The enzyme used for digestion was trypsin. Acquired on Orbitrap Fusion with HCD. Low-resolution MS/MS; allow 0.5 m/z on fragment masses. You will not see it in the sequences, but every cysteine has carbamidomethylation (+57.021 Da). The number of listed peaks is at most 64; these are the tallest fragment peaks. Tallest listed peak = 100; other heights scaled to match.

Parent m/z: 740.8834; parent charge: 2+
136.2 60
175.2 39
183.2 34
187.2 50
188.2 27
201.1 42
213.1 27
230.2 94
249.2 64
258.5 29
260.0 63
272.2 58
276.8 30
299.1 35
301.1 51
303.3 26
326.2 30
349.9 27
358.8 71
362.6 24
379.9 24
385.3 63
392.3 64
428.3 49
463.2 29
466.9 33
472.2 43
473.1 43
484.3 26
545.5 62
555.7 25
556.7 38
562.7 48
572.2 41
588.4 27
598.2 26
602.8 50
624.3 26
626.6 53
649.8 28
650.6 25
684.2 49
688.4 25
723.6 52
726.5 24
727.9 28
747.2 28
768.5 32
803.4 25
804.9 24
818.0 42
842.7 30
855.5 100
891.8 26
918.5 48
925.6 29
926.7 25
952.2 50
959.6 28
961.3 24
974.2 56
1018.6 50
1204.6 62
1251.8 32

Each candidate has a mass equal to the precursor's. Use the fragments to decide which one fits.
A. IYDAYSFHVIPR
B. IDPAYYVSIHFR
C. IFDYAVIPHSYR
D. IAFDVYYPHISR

The answer is A, IYDAYSFHVIPR.

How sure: 99%
Peak assignments:
ion	m/z
immonium Y	136.2
y1	175.2
a2	249.2
y2	272.2
y3	385.3
b3	392.3
y7++	428.3
b4	463.2
y4	484.3
y9++	545.5
y10++	602.8
y6	768.5
y7	855.5
y8	1018.6
y10	1204.6